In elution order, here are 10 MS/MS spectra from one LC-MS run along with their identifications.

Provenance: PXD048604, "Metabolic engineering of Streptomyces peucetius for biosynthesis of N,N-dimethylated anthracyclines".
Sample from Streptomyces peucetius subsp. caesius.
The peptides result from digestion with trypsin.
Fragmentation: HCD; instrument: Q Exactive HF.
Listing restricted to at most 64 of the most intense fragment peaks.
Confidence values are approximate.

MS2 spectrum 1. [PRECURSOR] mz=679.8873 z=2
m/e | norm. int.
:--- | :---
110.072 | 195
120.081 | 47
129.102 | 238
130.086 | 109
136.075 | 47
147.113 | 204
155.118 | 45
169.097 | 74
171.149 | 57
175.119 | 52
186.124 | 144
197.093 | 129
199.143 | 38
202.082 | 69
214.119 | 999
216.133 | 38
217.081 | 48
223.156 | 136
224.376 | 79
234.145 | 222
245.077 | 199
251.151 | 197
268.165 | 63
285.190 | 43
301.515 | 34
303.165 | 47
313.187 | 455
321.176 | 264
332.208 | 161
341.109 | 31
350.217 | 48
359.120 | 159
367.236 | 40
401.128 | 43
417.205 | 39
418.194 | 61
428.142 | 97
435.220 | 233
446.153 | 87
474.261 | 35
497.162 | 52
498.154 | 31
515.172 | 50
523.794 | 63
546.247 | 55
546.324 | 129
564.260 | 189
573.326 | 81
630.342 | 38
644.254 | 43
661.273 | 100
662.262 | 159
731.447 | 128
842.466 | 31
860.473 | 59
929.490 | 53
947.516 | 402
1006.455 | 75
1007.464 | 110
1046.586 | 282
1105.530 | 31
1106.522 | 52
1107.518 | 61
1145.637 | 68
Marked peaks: 147.113 (y1 +K), 546.324 (y5), 731.447 (y7 +GK), 860.473 (y8 +E), 947.516 (y9 +S), 474.261 (y9++), 1046.586 (y10 +V), 523.794 (y10++), 1145.637 (y11 +V), 573.326 (y11++), 630.342 (y12++ +N), 214.119 (b2 +VN), 313.187 (b3 +V), 129.102 (y1-H2O), 130.086 (y1-NH3), 842.466 (y8-H2O), 929.490 (y9-H2O), 197.093 (b2-NH3), 186.124 (a2), 285.190 (a3), 171.149 (internal VV-CO), 199.143 (internal VV), 217.081 (internal SE)
Proposed sequence: VNVVSEGKGQTLK [high, 99%]
Bonds covered: 8 of 12
Protein match: Peptidyl-prolyl cis-trans isomerase (OGH68_06850, A0ABY6I2K7)

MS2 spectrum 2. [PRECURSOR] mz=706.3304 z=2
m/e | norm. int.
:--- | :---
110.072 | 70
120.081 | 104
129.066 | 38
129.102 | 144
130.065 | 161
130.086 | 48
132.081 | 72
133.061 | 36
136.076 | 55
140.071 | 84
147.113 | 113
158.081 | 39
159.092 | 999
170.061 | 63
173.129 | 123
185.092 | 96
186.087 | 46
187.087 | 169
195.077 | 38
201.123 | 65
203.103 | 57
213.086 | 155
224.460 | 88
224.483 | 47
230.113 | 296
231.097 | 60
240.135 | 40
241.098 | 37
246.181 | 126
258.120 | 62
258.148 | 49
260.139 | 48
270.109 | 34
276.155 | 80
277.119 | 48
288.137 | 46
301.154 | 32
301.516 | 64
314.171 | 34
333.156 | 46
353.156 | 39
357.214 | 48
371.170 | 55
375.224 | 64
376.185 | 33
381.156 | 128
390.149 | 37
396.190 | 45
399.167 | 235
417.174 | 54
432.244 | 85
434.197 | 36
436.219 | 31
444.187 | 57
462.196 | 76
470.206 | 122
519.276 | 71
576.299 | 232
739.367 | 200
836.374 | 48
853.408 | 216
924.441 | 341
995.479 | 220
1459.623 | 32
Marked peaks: 147.113 (y1 +K), 276.155 (y2 +E), 375.224 (y3 +V), 432.244 (y4 +G), 519.276 (y5 +S), 576.299 (y6 +G), 739.367 (y7 +Y), 853.408 (y8 +N), 924.441 (y9 +A), 995.479 (y10 +A), 231.097 (b2 +ET), 417.174 (b3 +W), 129.102 (y1-H2O), 130.086 (y1-NH3), 258.148 (y2-H2O), 357.214 (y3-H2O), 213.086 (b2-H2O), 399.167 (b3-H2O), 470.206 (b4-H2O), 203.103 (a2), 186.087 (internal AN), 260.139 (internal TW-CO), 288.137 (internal TW), 136.076 (immonium Y), 159.092 (immonium W)
Proposed sequence: ETWAANYGSGVEK [high, 99%]
Bonds covered: 11 of 12
Protein match: S8 family serine peptidase (OGH68_12015, A0ABY6I573)

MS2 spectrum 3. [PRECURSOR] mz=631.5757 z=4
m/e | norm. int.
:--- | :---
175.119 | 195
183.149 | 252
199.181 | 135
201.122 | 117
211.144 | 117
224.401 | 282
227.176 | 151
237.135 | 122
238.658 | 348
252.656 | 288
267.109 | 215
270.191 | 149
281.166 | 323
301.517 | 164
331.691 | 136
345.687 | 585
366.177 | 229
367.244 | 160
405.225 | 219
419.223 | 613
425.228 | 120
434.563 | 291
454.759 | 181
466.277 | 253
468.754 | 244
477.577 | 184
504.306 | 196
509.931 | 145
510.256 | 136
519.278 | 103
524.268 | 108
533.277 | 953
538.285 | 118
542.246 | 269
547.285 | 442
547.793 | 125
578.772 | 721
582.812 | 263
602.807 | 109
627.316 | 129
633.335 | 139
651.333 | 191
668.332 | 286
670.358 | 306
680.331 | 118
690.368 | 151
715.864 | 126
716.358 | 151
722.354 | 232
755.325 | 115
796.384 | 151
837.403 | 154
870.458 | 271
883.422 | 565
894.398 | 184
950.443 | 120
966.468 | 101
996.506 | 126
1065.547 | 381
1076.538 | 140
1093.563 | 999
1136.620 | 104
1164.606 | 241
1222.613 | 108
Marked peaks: 466.277 (y3 +RYK), 668.332 (y5 +SD), 796.384 (y6 +Q), 883.422 (y7 +S), 996.506 (y8 +L), 1093.563 (y9 +P), 547.285 (y9++), 1222.613 (y10 +E), 680.331 (y11++ +H), 270.191 (b2 +RL), 367.244 (b3 +P), 504.306 (b4 +H), 252.656 (b4++), 281.166 (b5++ +G), 690.368 (b6 +E), 345.687 (b6++), 419.223 (b7++ +F), 468.754 (b8++ +V), 1065.547 (b9 +E), 533.277 (b9++), 1164.606 (b10 +V), 582.812 (b10++), 651.333 (b11++ +H), 434.563 (b11+++), 715.864 (b12++ +E), 477.577 (b12+++), 509.931 (b13+++ +P), 1076.538 (y9-NH3), 538.285 (y9-H2O++), 602.807 (y10-H2O++), 175.119 (b3-H2O++), 524.268 (b9-H2O++), 1136.620 (a10), 627.316 (precursor-NH3++++), 183.149 (internal LP-CO), 201.122 (internal LS), 211.144 (internal LP), 237.135 (internal VH), 267.109 (internal HE), 366.177 (internal EVH), 405.225 (internal LPHG)
Proposed sequence: RLPHGEFVEVHEPLSQSDRYK [high, 99%]
Bonds covered: 16 of 20

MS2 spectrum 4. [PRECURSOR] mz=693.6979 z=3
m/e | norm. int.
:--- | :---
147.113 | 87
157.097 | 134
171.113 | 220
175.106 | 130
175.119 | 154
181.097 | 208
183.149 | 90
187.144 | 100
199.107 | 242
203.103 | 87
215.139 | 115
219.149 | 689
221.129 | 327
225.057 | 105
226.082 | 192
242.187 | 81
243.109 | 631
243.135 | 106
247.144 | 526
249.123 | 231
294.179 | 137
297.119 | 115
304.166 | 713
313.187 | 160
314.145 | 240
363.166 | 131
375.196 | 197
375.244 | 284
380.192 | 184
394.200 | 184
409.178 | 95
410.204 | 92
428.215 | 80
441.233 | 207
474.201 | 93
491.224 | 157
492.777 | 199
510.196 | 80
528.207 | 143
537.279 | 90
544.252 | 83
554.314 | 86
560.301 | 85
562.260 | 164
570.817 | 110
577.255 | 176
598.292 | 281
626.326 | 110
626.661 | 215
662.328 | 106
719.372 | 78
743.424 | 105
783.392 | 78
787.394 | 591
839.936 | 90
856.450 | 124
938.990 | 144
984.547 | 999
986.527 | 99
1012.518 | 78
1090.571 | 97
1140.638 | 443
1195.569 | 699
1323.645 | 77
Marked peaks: 175.119 (y1 +R), 304.166 (y2 +E), 375.196 (y3 +A), 577.255 (y5 +SD), 787.394 (y7 +PL), 394.200 (y7++), 1195.569 (y11), 598.292 (y11++), 1323.645 (y12 +K), 662.328 (y12++), 783.392 (y14++ +EL), 839.936 (y15++ +I), 938.990 (y17++ +PT), 626.326 (y17+++), 203.103 (b2 +TT), 175.106 (a2), 313.187 (internal KPS), 441.233 (internal PTIE), 554.314 (internal PTIEL), 626.661 (y17+++ iso1)
Proposed sequence: TTPTIELKPSSHPLSDAER [high, 99%]
Bonds covered: 10 of 18
Protein match: branched-chain-amino-acid transaminase (OGH68_26125, A0ABY6IF85)

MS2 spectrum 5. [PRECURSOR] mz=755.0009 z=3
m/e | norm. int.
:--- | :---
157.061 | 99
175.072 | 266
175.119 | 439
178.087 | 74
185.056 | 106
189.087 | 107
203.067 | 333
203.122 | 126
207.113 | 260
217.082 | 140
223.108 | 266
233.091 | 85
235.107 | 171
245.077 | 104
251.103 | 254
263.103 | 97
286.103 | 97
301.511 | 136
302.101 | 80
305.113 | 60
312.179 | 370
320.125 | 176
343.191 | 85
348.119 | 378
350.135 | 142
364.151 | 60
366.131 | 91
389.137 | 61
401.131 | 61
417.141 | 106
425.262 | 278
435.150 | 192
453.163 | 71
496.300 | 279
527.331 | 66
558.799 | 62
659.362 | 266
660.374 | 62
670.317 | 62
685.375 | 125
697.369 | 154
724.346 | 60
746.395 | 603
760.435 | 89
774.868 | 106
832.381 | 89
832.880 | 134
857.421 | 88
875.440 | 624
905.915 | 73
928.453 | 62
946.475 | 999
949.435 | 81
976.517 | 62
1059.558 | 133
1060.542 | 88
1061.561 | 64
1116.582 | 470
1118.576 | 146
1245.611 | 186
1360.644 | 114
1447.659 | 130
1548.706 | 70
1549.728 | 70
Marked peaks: 175.119 (y1 +R), 312.179 (y2 +H), 425.262 (y3 +L), 496.300 (y4 +A), 659.362 (y5 +Y), 746.395 (y6 +S), 875.440 (y7 +E), 946.475 (y8 +A), 1059.558 (y9 +L), 1116.582 (y10 +G), 558.799 (y10++), 1360.644 (y12 +DE), 724.346 (y13++ +S), 774.868 (y14++ +T), 832.381 (y15++ +D), 905.915 (y16++ +F), 949.435 (y17++ +S), 203.067 (b2 +DS), 366.131 (b3 +Y), 453.163 (b4 +S), 857.421 (y7-H2O), 185.056 (b2-H2O), 348.119 (b3-H2O), 435.150 (b4-H2O), 175.072 (a2), 189.087 (internal TS), 207.113 (internal SF-CO), 217.082 (internal DT), 223.108 (internal SY-CO), 233.091 (internal SY-H2O), 235.107 (internal SF), 245.077 (internal DE), 251.103 (internal SY), 263.103 (internal FD), 302.101 (internal DEG), 350.135 (internal SFD), 364.151 (internal FDT), 832.880 (y15++ iso1)
Proposed sequence: DSYSFDTSDEGLAESYALHR [high, 99%]
Bonds covered: 17 of 19
Protein match: Proline--tRNA ligase (proS, A0ABY6IFW4)

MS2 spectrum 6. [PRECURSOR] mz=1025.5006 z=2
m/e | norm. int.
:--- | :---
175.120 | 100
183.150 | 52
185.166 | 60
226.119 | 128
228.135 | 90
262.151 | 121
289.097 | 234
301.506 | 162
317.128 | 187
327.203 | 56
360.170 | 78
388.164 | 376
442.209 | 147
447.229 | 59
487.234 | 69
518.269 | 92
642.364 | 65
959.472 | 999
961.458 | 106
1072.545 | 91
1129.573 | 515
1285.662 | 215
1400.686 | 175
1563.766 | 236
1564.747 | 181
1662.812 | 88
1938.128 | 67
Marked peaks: 175.120 (y1 +R), 447.229 (y4 +SGQ), 518.269 (y5 +A), 959.472 (y9), 1072.545 (y10 +I), 1129.573 (y11 +G), 1285.662 (y13 +GV), 1400.686 (y14 +D), 1563.766 (y15 +Y), 1662.812 (y16 +V), 317.128 (b3 +VC(cam)G), 388.164 (b4 +A), 487.234 (b5 +V), 360.170 (a4), 228.135 (internal GAV), 289.097 (internal C(cam)GA), 327.203 (internal GVGI), 442.209 (internal IPAC(cam))
Proposed sequence: VC(cam)GAVYDGVGIPAC(cam)IASGQR [high, 99%]
Bonds covered: 11 of 19
Protein match: Coproporphyrinogen III oxidase (hemG, A0ABY6IGT2)

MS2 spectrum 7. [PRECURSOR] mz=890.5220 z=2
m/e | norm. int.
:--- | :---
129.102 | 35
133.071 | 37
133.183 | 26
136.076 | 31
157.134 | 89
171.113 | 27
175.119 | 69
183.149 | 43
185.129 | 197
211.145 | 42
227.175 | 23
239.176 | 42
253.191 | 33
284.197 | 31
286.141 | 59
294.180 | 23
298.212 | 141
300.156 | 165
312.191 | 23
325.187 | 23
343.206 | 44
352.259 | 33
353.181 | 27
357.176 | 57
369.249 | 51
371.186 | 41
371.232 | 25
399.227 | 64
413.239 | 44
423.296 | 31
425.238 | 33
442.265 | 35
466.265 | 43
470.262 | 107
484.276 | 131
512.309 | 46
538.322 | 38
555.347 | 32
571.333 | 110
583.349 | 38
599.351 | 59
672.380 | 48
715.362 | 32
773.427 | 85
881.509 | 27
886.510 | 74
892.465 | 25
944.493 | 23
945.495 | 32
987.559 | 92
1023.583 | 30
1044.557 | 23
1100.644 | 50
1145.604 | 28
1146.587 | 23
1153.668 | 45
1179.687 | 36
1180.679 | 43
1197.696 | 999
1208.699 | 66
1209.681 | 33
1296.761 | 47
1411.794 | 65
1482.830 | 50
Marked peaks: 175.119 (y1 +R), 571.333 (y6), 672.380 (y7 +T), 773.427 (y8 +T), 886.510 (y9 +L), 987.559 (y10 +T), 1100.644 (y11 +L), 1197.696 (y12 +P), 599.351 (y12++), 1296.761 (y13 +V), 1411.794 (y14 +D), 1482.830 (y15 +A), 185.129 (b2 +AL), 298.212 (b3 +L), 369.249 (b4 +A), 484.276 (b5 +D), 583.349 (b6 +V), 343.206 (y3-NH3), 1179.687 (y12-H2O), 1180.679 (y12-NH3), 466.265 (b5-H2O), 157.134 (a2), 555.347 (a6), 881.509 (precursor-H2O++), 183.149 (internal PL-CO), 211.145 (internal PL), 227.175 (internal LL), 286.141 (internal ADV), 294.180 (internal PLT-H2O), 300.156 (internal LAD), 312.191 (internal PLT), 357.176 (internal TTPG), 399.227 (internal LADV), 413.239 (internal LLAD), 425.238 (internal DVPL)
Proposed sequence: ALLADVPLTLTTPGGGKR [high, 99%]
Bonds covered: 12 of 17

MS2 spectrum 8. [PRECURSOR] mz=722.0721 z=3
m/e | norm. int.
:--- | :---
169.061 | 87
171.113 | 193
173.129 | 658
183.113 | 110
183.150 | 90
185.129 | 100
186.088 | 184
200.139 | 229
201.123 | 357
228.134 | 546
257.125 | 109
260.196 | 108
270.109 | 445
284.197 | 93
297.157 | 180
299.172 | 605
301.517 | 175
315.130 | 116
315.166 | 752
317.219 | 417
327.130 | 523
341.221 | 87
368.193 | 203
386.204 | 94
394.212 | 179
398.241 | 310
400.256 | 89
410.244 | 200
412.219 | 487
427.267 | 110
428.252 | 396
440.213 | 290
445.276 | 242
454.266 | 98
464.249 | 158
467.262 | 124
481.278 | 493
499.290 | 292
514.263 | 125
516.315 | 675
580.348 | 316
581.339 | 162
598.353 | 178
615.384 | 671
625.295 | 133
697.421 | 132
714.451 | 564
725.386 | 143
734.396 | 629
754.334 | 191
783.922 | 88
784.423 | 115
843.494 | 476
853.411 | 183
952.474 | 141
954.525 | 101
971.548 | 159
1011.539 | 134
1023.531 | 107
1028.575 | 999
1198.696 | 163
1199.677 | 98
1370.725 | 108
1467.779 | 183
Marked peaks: 260.196 (y2 +LK), 317.219 (y3 +G), 445.276 (y4 +Q), 516.315 (y5 +A), 615.384 (y6 +V), 714.451 (y7 +V), 843.494 (y8 +E), 971.548 (y9 +Q), 1028.575 (y10 +G), 1198.696 (y12 +GI), 1370.725 (y14 +GD), 1467.779 (y15 +P), 734.396 (y15++), 783.922 (y16++ +V), 201.123 (b2 +SI), 315.166 (b3 +N), 428.252 (b4 +L), 499.290 (b5 +A), 598.353 (b6 +V), 697.421 (b7 +V), 1023.531 (b11), 427.267 (y4-H2O), 954.525 (y9-NH3), 1011.539 (y10-NH3), 725.386 (y15-H2O++), 183.113 (b2-H2O), 297.157 (b3-H2O), 410.244 (b4-H2O), 481.278 (b5-H2O), 580.348 (b6-H2O), 581.339 (b6-NH3), 173.129 (a2), 400.256 (a4), 171.113 (internal AV), 185.129 (internal LA), 186.088 (internal GQ), 200.139 (internal IN-CO), 228.134 (internal IN), 257.125 (internal AQG), 270.109 (internal PGD), 284.197 (internal LAV), 299.172 (internal NLA), 315.130 (internal GQE), 327.130 (internal PGDG), 341.221 (internal INL), 398.241 (internal NLAV), 440.213 (internal PGDGI), 784.423 (y16++ iso1)
Proposed sequence: SINLAVVPGDGIGQEVVAQGLK [high, 99%]
Bonds covered: 18 of 21
Protein match: 3-isopropylmalate dehydrogenase (leuB, A0ABY6IC86)

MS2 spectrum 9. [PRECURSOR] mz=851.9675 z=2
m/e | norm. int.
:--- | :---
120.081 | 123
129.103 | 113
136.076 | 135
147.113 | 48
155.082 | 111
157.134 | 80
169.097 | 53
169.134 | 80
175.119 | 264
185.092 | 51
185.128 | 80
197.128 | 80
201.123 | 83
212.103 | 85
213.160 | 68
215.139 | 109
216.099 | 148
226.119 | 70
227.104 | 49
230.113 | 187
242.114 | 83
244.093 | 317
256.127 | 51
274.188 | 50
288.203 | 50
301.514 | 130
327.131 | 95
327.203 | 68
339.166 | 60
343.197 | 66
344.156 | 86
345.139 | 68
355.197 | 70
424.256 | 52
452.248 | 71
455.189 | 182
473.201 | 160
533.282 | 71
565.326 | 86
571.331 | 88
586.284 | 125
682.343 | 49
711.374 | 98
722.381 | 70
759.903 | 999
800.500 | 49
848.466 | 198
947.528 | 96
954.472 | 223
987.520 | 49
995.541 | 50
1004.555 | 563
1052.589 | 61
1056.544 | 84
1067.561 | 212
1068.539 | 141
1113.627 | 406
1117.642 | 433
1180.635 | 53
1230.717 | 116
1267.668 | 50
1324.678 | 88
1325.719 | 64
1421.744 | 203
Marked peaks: 175.119 (y1 +R), 722.381 (y6), 954.472 (y8 +TM), 1067.561 (y9 +I), 1180.635 (y10 +I), 1267.668 (y11 +S), 1324.678 (y12 +G), 1421.744 (y13 +P), 711.374 (y13++), 759.903 (y14++ +P), 185.128 (b2 +AL), 157.134 (a2), 242.114 (internal PGS), 339.166 (internal PPGS), 355.197 (internal PGSI), 452.248 (internal PPGSI), 136.076 (immonium Y)
Proposed sequence: ALPPGSIITMEYVVGR [high, 99%]
Bonds covered: 9 of 15

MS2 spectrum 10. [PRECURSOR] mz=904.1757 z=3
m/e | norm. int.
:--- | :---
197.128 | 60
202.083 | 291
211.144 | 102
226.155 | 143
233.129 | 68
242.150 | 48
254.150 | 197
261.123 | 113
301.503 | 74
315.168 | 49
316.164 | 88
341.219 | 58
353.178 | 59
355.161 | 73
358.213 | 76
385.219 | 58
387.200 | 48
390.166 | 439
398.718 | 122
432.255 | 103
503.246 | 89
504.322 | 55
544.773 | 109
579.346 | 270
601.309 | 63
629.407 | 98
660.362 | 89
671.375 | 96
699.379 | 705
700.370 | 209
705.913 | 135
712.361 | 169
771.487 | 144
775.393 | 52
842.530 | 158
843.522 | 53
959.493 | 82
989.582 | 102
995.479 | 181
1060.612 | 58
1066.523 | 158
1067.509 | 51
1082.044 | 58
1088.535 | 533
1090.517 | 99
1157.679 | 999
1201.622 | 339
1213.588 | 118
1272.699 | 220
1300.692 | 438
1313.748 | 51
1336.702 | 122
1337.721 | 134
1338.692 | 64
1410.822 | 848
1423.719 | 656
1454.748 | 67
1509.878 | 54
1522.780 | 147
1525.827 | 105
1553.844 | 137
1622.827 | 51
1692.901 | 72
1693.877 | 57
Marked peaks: 629.407 (y6), 771.487 (y8 +AA), 842.530 (y9 +A), 989.582 (y10 +F), 1060.612 (y11 +A), 1157.679 (y12 +P), 579.346 (y12++), 1313.748 (y14 +GV), 1410.822 (y15 +P), 705.913 (y15++), 1509.878 (y16 +V), 385.219 (b3 +RLD), 699.379 (b7), 398.718 (b8++ +P), 959.493 (b9 +Y), 1088.535 (b10 +E), 544.773 (b10++), 1201.622 (b11 +I), 601.309 (b11++), 1300.692 (b12 +V), 1454.748 (b14 +PG), 1553.844 (b15 +V), 1272.699 (a12), 1525.827 (a15), 197.128 (internal VP), 233.129 (internal PY-CO), 254.150 (internal GVP), 261.123 (internal PY), 315.168 (internal SAGV), 316.164 (internal PAF), 387.200 (internal PAFA), 390.166 (internal PYE), 503.246 (internal PYEI)
Proposed sequence: RLDSAGVPYEIVPGVPAFAAAAAALKR [high, 99%]
Bonds covered: 15 of 26